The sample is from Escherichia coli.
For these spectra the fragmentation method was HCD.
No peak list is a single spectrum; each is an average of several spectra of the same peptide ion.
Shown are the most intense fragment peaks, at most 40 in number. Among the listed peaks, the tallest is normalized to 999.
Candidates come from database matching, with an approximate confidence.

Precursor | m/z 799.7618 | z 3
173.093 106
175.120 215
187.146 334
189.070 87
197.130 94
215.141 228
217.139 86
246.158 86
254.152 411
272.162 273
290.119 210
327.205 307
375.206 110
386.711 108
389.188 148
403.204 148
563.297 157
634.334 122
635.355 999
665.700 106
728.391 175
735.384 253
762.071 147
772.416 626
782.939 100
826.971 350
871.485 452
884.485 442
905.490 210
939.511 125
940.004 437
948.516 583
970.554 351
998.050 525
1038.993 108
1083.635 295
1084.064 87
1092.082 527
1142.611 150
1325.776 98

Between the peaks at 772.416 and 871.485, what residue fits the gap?
That is a gap of 99.069, so it matches valine (V) (residue mass 99.068).

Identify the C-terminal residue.
Arginine (R)

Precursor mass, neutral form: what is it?
It is 2396.264 Da, since (m/z − 1.00728) × 3 gives that value.

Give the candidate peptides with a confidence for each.
LTGMVQDAQQNKLVVHPYTVR 0.99

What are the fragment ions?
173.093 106 unassigned
175.120 215 y1
187.146 334 a2
189.070 87 GM internal
197.130 94 b2-H2O
215.141 228 b2
217.139 86 unassigned
246.158 86 unassigned
254.152 411 b3-H2O
272.162 273 b3
290.119 210 TGM internal
327.205 307 unassigned
375.206 110 a4
386.711 108 y6(2+)
389.188 148 TGMV internal
403.204 148 b4
563.297 157 unassigned
634.334 122 unassigned
635.355 999 y5
665.700 106 unassigned
728.391 175 y19(3+)
735.384 253 unassigned
762.071 147 y20(3+)
772.416 626 y6
782.939 100 y13-NH3(2+)
826.971 350 y14(2+)
871.485 452 y7
884.485 442 y15(2+)
905.490 210 unassigned
939.511 125 y16-H2O(2+)
940.004 437 y16-NH3(2+)
948.516 583 y16(2+)
970.554 351 y8
998.050 525 y17(2+)
1038.993 108 unassigned
1083.635 295 y9
1084.064 87 unassigned
1092.082 527 y19(2+)
1142.611 150 y20(2+)
1325.776 98 y11